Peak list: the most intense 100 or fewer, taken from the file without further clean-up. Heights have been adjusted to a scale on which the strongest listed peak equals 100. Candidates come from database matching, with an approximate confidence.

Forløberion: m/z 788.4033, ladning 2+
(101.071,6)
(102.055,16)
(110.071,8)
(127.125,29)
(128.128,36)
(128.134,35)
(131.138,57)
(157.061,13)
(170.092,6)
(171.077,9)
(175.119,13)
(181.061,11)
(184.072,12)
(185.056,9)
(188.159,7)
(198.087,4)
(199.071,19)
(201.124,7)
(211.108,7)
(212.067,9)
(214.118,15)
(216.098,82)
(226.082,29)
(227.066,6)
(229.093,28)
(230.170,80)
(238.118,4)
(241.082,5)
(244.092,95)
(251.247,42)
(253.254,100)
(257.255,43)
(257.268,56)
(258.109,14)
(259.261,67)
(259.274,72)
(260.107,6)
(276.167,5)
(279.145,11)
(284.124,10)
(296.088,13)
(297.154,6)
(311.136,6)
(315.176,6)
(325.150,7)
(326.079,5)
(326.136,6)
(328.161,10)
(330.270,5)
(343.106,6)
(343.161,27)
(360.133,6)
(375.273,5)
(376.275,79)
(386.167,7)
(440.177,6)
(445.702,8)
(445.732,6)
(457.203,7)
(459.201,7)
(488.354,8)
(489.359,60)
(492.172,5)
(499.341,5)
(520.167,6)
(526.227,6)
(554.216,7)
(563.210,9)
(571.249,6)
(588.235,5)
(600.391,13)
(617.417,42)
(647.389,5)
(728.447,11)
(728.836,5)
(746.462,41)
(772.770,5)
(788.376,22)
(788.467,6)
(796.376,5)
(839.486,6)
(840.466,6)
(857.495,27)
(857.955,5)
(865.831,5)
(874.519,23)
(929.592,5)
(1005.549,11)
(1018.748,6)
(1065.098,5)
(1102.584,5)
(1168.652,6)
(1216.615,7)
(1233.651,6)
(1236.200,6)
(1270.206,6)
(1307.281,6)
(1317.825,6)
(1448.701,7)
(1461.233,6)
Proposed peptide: NEVNNMQEQLK(+229.16)
Probability correct: 99%
Modified residues: a TMT 6/10/11-plex tag on K11
Mass error: -0.3 ppm
Explained intensity: 51%
Backbone bonds with an ion: 9 of 10
Taxon: Mytilus galloprovincialis
Neutral mass: 1574.792 Da
Residues the ladder does not order: N1-E2
Peak annotations: Imm-Q = 101.071, Imm-E = 102.055, tag reporter = 127.125, tag reporter = 128.128, tag reporter = 128.134, tag reporter = 131.138, a2 = 216.098, b2-H2O = 226.082, b2-NH3 = 227.066, cleaved tag = 230.170, b2 = 244.092, b3-H2O = 325.150, b3-NH3 = 326.136, internal VNN = 328.161, b3 = 343.161, internal NNM = 360.133, y1 = 376.275, internal QEQ = 386.167, b4-NH3 = 440.177, b4 = 457.203, internal VNNM = 459.201, y2 = 489.359, b5-NH3 = 554.216, b5 = 571.249, y3-NH3 = 600.391, y3 = 617.417, y4-H2O = 728.447, y4 = 746.462, y5-NH3 = 857.495, y5 = 874.519, y7-NH3 = 1102.584, y8-NH3 = 1216.615, y8 = 1233.651

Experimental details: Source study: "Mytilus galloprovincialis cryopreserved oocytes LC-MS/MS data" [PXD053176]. Sample source (organism): Mytilus galloprovincialis. Experimental condition: material: oocytes; multiplexed conditions: seawater control, DMSO 1.5 M, ethylene glycol 1.5 M, each cryoprotectant with flash freezing or monitored slow freezing; fraction: 1. Digested with trypsin. The experiment used LTQ Orbitrap Elite as its mass spectrometer.